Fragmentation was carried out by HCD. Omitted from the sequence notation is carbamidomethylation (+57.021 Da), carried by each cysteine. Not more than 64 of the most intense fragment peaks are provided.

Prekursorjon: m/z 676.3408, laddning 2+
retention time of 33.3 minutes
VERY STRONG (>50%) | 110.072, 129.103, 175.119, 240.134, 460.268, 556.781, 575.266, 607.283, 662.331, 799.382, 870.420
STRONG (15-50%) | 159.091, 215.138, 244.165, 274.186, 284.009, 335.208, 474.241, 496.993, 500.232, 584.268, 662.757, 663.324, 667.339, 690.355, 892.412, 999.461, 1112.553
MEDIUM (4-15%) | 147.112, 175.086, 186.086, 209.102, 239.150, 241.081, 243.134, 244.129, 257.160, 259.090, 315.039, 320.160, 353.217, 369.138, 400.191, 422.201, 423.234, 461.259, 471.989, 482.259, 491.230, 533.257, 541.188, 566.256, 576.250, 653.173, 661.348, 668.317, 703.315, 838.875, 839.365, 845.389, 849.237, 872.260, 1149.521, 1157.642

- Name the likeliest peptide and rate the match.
  [Gln->pyro-Glu]-QKLEAHSDWVR
Confidence: firm

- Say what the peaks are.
  110.072 [Imm-H], 159.091 [Imm-W], 175.119 [y1], 209.102 [int. AH], 215.138 [int. LE-CO], 240.134 [b2], 243.134 [int. LE], 257.160 [y2-NH3], 274.186 [y2], 335.208 [b3-H2O], 353.217 [b3], 400.191 [y6++], 460.268 [y3], 482.259 [b4], 491.230 [y8-H2O++], 500.232 [y8++], 556.781 [y9++], 662.331 [y5], 667.339 [prec-H2O++], 690.355 [b6], 799.382 [y6], 870.420 [y7], 892.412 [b8], 999.461 [y8], 1112.553 [y9]

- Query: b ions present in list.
  b2, b3, b4, b6 and b8.